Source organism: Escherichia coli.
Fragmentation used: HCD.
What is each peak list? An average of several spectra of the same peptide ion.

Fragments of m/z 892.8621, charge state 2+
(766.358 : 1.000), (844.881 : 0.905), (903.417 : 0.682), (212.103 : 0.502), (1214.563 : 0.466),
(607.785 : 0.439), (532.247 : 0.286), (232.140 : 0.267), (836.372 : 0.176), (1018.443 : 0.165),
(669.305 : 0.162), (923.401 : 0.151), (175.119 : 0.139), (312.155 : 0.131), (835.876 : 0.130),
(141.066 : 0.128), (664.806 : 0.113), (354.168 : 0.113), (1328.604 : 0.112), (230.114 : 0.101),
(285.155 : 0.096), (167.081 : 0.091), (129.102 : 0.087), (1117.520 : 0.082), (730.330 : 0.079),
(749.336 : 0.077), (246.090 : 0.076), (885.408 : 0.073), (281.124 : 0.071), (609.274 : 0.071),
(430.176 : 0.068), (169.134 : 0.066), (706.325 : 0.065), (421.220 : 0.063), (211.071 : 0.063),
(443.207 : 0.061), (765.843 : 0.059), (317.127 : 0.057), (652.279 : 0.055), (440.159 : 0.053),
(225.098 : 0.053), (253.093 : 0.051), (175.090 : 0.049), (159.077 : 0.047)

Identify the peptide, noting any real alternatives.
GT[Phospho]AM[Oxidation]NPVDHPHGGGEGR (secure)

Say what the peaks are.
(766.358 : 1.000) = y8, (844.881 : 0.905) = unknown, (903.417 : 0.682) = y9, (212.103 : 0.502) = b3-H3PO4, (1214.563 : 0.466) = y12,
(607.785 : 0.439) = y12^2, (532.247 : 0.286) = y6, (232.140 : 0.267) = y2, (836.372 : 0.176) = unknown, (1018.443 : 0.165) = y10,
(669.305 : 0.162) = y7, (923.401 : 0.151) = unknown, (175.119 : 0.139) = y1, (312.155 : 0.131) = int PVD, (835.876 : 0.130) = unknown,
(141.066 : 0.128) = b2-H3PO4, (664.806 : 0.113) = y13^2, (354.168 : 0.113) = unknown, (1328.604 : 0.112) = y13, (230.114 : 0.101) = unknown,
(285.155 : 0.096) = unknown, (167.081 : 0.091) = unknown, (129.102 : 0.087) = unknown, (1117.520 : 0.082) = y11, (730.330 : 0.079) = unknown,
(749.336 : 0.077) = y8-NH3, (246.090 : 0.076) = unknown, (885.408 : 0.073) = y9-H2O, (281.124 : 0.071) = unknown, (609.274 : 0.071) = unknown,
(430.176 : 0.068) = int AM[Oxidation]NP, (169.134 : 0.066) = unknown, (706.325 : 0.065) = unknown, (421.220 : 0.063) = unknown, (211.071 : 0.063) = unknown,
(443.207 : 0.061) = y9-H2O^2, (765.843 : 0.059) = unknown, (317.127 : 0.057) = unknown, (652.279 : 0.055) = y7-NH3, (440.159 : 0.053) = unknown,
(225.098 : 0.053) = int DH-CO, (253.093 : 0.051) = int DH, (175.090 : 0.049) = unknown, (159.077 : 0.047) = unknown

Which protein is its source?
Large ribosomal subunit protein uL2 (rplB, P60422), residues 222 to 238.